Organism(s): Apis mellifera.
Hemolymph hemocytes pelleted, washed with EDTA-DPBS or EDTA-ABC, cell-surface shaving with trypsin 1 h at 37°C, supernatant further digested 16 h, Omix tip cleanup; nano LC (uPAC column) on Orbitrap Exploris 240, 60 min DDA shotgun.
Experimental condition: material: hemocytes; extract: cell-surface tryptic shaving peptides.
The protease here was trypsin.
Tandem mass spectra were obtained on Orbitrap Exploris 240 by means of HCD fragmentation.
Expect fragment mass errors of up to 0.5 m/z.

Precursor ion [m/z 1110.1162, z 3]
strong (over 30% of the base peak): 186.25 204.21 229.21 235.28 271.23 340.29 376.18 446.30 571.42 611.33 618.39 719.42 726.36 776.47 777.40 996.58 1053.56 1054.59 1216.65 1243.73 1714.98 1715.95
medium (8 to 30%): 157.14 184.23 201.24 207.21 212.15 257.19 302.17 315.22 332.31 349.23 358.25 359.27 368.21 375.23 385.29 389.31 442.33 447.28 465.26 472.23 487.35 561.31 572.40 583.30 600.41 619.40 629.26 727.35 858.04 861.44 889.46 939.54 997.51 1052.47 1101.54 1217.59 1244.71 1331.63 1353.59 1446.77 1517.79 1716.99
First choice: GVNNPYDPHNFDDYYADDYGGYGTGDGGQGK
Estimated probability: 99%
Other candidates: nothing close
Modifications: none; Formula: C145H190N38O54; Calculated monoisotopic mass: 3327.3290 Da; Explained intensity: 52%; Taxon: Apis mellifera; Neutral mass: 3327.327 Da; Order not shown by the fragments: G1-V2, P5-Y15, G30-K31
Ion assignments: y2 = 204.21, y3 = 332.31, y4 = 389.31, y5 = 446.30, y6 = 561.31, y7 = 618.39, y8 = 719.42, y9 = 776.47, y10 = 939.54, y11 = 996.58, y12 = 1053.56, y13 = 1216.65, y14 = 1331.63, y15 = 1446.77, y16 = 1517.79, b2 = 157.14, b3 = 271.23, b4 = 385.29, y2-H2O = 186.25, y3-NH3 = 315.22, y7-H2O = 600.41, b4-NH3 = 368.21, b5-NH3 = 465.26, b12-NH3 = 1353.59, y5 isotope = 447.28, y7 isotope = 619.40, y9 isotope = 777.40, y11 isotope = 997.51, y12 isotope = 1054.59, y13 isotope = 1217.59